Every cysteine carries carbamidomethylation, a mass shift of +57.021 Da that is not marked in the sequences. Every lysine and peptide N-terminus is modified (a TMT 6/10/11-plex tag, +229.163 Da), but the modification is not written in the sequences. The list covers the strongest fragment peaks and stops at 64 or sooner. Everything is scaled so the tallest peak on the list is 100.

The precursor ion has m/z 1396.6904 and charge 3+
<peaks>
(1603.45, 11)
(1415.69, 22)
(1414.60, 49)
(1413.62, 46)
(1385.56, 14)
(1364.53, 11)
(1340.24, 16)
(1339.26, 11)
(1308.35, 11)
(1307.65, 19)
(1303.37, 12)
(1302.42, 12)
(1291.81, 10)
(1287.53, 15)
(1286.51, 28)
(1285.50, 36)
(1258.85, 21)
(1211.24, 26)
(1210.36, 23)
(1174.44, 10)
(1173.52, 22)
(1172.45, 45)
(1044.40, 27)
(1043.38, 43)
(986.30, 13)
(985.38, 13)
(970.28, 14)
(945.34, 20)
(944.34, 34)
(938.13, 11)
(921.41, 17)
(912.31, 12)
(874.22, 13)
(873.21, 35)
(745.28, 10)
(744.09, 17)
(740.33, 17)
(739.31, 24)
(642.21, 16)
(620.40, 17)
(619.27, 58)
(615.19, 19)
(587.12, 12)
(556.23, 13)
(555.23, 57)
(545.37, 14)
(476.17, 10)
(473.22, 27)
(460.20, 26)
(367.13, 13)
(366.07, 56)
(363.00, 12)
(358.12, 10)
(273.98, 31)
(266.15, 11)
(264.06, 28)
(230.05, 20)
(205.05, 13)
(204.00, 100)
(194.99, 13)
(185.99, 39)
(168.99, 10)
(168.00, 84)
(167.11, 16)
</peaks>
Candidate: unknown
Precursor neutral mass: 4187.049 Da

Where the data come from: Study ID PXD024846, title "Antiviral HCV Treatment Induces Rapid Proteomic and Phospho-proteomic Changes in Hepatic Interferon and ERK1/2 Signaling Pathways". In terms of species, the sample is from Homo sapiens. Conditions of this sample: material: liver biopsy; clinical group: chronic hepatitis C virus infection; treatment: before and after direct-acting antiviral therapy mixed in TMT plex. Source instrument: Orbitrap Fusion. Fragment m/z values are accurate only to about 0.5.